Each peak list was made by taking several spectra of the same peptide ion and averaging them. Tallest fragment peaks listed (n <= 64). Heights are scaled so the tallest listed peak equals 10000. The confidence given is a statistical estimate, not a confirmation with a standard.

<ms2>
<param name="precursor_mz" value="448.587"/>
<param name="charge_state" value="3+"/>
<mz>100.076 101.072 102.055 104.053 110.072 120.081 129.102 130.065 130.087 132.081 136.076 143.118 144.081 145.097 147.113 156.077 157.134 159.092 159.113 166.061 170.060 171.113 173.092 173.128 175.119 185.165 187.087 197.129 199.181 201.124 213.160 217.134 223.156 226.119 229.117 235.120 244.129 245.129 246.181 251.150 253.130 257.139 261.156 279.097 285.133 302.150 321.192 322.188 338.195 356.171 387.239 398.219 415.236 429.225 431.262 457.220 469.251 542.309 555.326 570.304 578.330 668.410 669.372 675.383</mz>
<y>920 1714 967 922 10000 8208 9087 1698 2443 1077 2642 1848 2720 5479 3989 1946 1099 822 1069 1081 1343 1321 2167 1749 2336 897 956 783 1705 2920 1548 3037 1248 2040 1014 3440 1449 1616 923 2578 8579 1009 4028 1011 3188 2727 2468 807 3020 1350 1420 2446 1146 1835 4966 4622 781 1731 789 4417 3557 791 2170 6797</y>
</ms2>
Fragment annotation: 147.113 y1; 261.156 y2; 431.262 y4; 578.330 y5; 675.383 y6; 338.195 y6(2+); 173.092 b2; 457.220 b4; 570.304 b5; 669.372 b6; 129.102 y1-H2O; 130.087 y1-NH3; 244.129 y2-NH3; 302.150 b3-H2O; 145.097 a2; 429.225 a4; 542.309 a5; 143.118 internal-GL-CO; 171.113 internal-GL; 185.165 internal-LV-CO; 197.129 internal-VP; 213.160 internal-LV; 217.134 internal-PF-CO; 223.156 internal-HL-CO; 245.129 internal-PF; 251.150 internal-HL; 257.139 internal-FH-CO; 285.133 internal-FH; 356.171 internal-AFH; 398.219 internal-FHL; 415.236 internal-PFGL; 469.251 internal-AFHL; 110.072 immonium H; 120.081 immonium F
Proposed peptide: TAFHLVPFGLNK 99%
Molecular formula: C65H98N16O15
Matched intensity: 67%
Bonds covered: 8 of 11

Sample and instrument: The material is from Escherichia coli. Frag. method: HCD.